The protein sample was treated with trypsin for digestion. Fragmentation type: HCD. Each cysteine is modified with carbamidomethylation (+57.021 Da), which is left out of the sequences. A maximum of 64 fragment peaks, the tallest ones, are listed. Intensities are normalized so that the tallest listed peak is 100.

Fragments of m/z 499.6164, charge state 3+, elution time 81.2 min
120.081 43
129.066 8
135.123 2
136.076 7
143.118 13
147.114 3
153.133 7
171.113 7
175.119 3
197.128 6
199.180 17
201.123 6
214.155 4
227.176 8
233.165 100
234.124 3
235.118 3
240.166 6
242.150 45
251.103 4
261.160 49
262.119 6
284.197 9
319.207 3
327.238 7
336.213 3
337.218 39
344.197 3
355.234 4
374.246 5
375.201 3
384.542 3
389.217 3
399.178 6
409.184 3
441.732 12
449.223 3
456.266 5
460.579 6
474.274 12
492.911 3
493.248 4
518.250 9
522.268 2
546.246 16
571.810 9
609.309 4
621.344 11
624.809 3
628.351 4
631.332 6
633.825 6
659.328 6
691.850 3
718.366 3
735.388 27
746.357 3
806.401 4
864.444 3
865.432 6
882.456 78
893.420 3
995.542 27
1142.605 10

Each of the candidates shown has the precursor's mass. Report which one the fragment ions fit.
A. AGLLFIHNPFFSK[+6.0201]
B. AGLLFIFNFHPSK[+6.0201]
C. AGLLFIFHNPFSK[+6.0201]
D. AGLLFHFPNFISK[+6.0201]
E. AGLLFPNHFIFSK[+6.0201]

The answer is B. In terms of matched b and y ions, the counts are 12 for A, 15 for B, 12 for C, 9 for D and 9 for E.

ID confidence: 0.99
Fragment matches: 153.133: y1, 240.166: y2, 337.218: y3, 474.274: y4, 621.344: y5, 735.388: y6, 882.456: y7, 441.732: y7++, 995.542: y8, 1142.605: y9, 571.810: y9++, 628.351: y10++, 129.066: b2, 242.150: b3, 355.234: b4, 135.123: y1-H2O, 319.207: y3-H2O, 456.266: y4-H2O, 718.366: y6-NH3, 864.444: y7-H2O, 865.432: y7-NH3, 214.155: a3, 327.238: a4, 143.118: int(GL-CO), 171.113: int(GL), 199.180: int(LL-CO), 227.176: int(LL), 233.165: int(LF-CO), 234.124: int(FN-CO), 235.118: int(HP), 261.160: int(LF), 262.119: int(FN), 284.197: int(GLL), 374.246: int(LLF), 375.201: int(IFN), 399.178: int(NFH), 409.184: int(FNF), 522.268: int(FIFN), 546.246: int(FNFH), 120.081: imm F